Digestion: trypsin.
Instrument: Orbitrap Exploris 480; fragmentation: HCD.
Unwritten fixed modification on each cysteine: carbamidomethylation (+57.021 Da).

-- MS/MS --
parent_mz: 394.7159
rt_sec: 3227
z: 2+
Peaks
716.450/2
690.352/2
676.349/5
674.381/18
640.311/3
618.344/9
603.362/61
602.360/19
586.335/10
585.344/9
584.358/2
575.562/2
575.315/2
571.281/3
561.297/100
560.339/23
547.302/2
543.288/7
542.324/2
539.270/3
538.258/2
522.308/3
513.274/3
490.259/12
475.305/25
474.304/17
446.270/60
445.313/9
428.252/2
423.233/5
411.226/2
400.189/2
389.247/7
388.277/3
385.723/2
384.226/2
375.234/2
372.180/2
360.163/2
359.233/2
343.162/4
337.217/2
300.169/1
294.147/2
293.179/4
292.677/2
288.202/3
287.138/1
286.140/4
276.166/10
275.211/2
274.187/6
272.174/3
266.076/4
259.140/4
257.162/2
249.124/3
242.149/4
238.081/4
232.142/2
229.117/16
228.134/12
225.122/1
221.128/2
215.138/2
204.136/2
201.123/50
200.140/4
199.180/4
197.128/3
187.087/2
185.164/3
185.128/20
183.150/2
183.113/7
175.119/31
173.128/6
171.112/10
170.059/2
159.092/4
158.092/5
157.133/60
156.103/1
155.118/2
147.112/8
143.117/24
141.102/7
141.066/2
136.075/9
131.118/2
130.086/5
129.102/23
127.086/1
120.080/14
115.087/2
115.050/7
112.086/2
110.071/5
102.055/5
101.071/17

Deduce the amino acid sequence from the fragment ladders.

The precursor appears at m/z 394.7159 with charge 2+; its neutral mass is 787.417 Da.

Start at 19.018 (water plus a proton) and follow the y series from the C-terminus:
y1 175.119: +156.101 = R
y2 276.166: +101.047 = T
y3 389.247: +113.081 = L/I
y4 446.270: +57.023 = G
y5 561.297: +115.027 = D
y6 674.381: +113.084 = L/I
Beyond the last y ion, up to the whole peptide (MH+): 114.04 = maybe N, or G + G

b ladder (N-terminus first), start = proton (1.007):
b(n) 115.050: +114.043 = maybe N, or G + G
b(n) 228.134: +113.084 = L/I
b(n) 343.162: +115.028 = D

Reading, N- to C-terminus: <gap 114.043>LDGLTR (unresolved stretches are given as masses). Each L may be isoleucine.

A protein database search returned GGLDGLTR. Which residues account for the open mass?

GG accounts for the 114.043 gap (calc. 114.043).
The whole peptide comes to 787.419 Da, against 787.417 measured.

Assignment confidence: confident
Fragment assignments: 175.119 = y_1 | 276.166 = y_2 | 389.247 = y_3 | 446.270 = y_4 | 561.297 = y_5 | 674.381 = y_6 | 115.050 = b_2 | 228.134 = b_3 | 343.162 = b_4 | 158.092 = y_1-NH3 | 259.140 = y_2-NH3 | 543.288 = y_5-H2O | 200.140 = a_3 | 286.140 = int. GLD | 112.086 = imm(R-NH3)